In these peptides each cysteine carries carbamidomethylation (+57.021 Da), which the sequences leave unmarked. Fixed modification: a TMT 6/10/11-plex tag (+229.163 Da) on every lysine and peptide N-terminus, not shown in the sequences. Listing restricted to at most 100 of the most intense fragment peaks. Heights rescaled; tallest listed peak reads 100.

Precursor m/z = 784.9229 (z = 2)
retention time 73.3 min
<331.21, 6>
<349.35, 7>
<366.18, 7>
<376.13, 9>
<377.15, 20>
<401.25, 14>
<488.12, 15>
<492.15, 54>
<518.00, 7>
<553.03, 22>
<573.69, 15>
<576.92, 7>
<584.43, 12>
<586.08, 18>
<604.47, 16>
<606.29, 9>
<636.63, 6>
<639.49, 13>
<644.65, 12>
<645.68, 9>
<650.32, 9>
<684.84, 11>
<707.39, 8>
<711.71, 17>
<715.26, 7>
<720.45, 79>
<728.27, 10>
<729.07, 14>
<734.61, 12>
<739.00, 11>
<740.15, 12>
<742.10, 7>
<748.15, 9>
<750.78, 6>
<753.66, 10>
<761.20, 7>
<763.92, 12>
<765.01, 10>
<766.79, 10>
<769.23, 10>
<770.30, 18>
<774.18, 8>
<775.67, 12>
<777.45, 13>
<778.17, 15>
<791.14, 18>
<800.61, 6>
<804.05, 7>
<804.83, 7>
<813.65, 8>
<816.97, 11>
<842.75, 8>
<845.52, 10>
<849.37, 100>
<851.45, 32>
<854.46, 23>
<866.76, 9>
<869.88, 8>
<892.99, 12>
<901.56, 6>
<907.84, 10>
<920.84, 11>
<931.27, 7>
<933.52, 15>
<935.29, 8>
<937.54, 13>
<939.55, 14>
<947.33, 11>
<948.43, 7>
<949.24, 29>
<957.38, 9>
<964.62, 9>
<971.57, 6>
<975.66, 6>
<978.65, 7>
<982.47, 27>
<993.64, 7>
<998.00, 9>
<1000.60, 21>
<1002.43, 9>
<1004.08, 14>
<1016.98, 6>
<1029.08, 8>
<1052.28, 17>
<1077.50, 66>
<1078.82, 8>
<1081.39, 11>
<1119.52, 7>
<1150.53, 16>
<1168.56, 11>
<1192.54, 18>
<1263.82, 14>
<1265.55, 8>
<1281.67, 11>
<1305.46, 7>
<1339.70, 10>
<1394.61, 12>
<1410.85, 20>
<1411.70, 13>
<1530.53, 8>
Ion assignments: y(3) +LLR 401.25; y(4) +S 488.12; y(7) +MMV 849.37; y(9) +ID 1077.50; y(10) +D 1192.54; b(1) +F 377.15; b(2) +D 492.15; b(4) +ID 720.45; b(5) +M 851.45; b(6) +M 982.47; b(7) +V 1081.39; b(8) +S 1168.56; b(9) +L 1281.67; b(10) +L 1394.61; b(8)-H2O 1150.53
Candidate peptides: {"FDIDMMVSLLR": 0.99}
Matched intensity: 35% | From protein: Mitochondrial assembly of ribosomal large subunit protein 1 (MALSU1, Q96EH3) | Position in protein: 92-102 | Organism: Homo sapiens | Residues the ladder does not order: I3-D4

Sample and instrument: The origin of the sample is Homo sapiens. Sample conditions: material: cell line lysate. The peptides come from proteins digested with trypsin. Recorded with CID fragmentation (instrument: Orbitrap Fusion). Expect fragment mass errors of up to 0.5 m/z.